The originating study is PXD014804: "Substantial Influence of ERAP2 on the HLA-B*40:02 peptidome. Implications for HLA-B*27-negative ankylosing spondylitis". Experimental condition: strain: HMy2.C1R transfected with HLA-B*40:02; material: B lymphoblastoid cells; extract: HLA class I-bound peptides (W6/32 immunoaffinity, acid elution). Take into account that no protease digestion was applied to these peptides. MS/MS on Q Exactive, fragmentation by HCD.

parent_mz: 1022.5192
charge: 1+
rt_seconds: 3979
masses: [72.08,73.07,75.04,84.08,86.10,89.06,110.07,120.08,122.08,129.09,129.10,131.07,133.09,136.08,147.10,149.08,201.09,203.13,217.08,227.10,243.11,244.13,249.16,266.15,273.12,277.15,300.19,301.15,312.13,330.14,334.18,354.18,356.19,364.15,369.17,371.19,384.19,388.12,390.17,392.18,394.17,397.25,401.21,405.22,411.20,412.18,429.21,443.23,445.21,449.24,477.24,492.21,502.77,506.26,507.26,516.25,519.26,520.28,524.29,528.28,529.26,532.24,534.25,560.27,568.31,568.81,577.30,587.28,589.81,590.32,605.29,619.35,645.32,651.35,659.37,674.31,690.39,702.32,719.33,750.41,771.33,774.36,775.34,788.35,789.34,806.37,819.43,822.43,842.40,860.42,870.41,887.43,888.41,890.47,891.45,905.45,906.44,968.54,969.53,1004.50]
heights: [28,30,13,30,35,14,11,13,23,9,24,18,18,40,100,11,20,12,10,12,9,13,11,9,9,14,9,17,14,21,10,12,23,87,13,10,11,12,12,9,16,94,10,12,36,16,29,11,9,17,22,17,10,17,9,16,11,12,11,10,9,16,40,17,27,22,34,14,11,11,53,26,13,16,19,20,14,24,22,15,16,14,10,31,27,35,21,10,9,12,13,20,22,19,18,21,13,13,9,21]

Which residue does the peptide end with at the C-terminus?
Residue: valine (V).

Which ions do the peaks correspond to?
imm. V 72.08, imm. L/I 86.10, imm. Y 136.08, b2 201.09, int GAN 243.11, int ANS 273.12, int NSV 301.15, int GANS 330.14, int YLG 334.18, int LGAN 356.19, b3 364.15, a4 449.24, b4 477.24, a5 506.26, b5-H2O 516.25, y6-H2O 528.28, y6-NH3 529.26, b5 534.25, a6 577.30, b6-H2O 587.28, b6 605.29, y7 659.37, b7-NH3 702.32, b7 719.33, b8-H2O 788.35, b8-NH3 789.34, b8 806.37, y8 822.43, b9-H2O 887.43, b9-NH3 888.41, b9 905.45, precursor-H2O 1004.50

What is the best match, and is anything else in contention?
AEYLGANSVV [99%]

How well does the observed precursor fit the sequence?
Calculated m/z: 1022.5153; error: +3.8 ppm.

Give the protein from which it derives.
Amidophosphoribosyltransferase (PPAT, Q06203), residues 449 to 458.